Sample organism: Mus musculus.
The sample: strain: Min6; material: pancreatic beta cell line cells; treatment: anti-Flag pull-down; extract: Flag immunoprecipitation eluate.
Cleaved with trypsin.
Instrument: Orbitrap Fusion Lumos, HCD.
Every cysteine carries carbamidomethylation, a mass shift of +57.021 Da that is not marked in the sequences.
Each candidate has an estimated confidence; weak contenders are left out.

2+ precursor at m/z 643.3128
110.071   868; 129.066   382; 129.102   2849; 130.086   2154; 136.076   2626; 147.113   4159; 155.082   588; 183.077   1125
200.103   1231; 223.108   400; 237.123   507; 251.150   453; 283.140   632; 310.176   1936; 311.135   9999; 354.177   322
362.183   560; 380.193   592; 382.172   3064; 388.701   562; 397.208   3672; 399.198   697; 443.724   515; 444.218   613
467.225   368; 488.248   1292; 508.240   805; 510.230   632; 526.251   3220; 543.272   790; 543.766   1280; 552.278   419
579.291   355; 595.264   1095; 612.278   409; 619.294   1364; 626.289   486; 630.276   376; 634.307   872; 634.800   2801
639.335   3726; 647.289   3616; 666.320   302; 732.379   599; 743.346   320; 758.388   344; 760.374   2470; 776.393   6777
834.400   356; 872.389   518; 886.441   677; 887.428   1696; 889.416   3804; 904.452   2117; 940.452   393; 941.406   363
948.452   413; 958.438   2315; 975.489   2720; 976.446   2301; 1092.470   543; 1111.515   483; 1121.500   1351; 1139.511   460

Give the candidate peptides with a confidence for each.
(pyro)-QAQAQHLESYK
Confidence in the match: 99%

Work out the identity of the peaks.
imm(H) = 110.071; y1-H2O = 129.102; y1-NH3 = 130.086; imm(Y) = 136.076; y1 = 147.113; a2 = 155.082; b2 = 183.077; int. AQ = 200.103; int. HL = 251.150; a3 = 283.140; y2 = 310.176; b3 = 311.135; a4 = 354.177; int. HLE-H2O = 362.183; int. HLE = 380.193; b4 = 382.172; y6++ = 388.701; y3 = 397.208; int. AQAQ = 399.198; y7-H2O++ = 443.724; y7-NH3++ = 444.218; int. HLES = 467.225; y8++ = 488.248; y4-H2O = 508.240; b5 = 510.230; y4 = 526.251; y9-H2O++ = 543.272; y9-NH3++ = 543.766; y9++ = 552.278; a6 = 619.294; p-H2O++ = 634.307; p-NH3++ = 634.800; y5 = 639.335; b6 = 647.289; a7 = 732.379; b7-NH3 = 743.346; y6-H2O = 758.388; b7 = 760.374; y6 = 776.393; b8-NH3 = 872.389; y7-H2O = 886.441; y7-NH3 = 887.428; b8 = 889.416; y7 = 904.452; a9 = 948.452; b9-H2O = 958.438; y8 = 975.489; b9 = 976.446; a10 = 1111.515; b10-H2O = 1121.500; b10 = 1139.511

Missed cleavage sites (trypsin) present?
It has none.

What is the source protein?
Dysbindin (Dtnbp1, Q91WZ8), residues 149 to 159.

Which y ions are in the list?
y1, y2, y3, y4, y5, y6, y7, y8 and y9.

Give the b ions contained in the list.
b2, b3, b4, b5, b6, b7, b8, b9 and b10.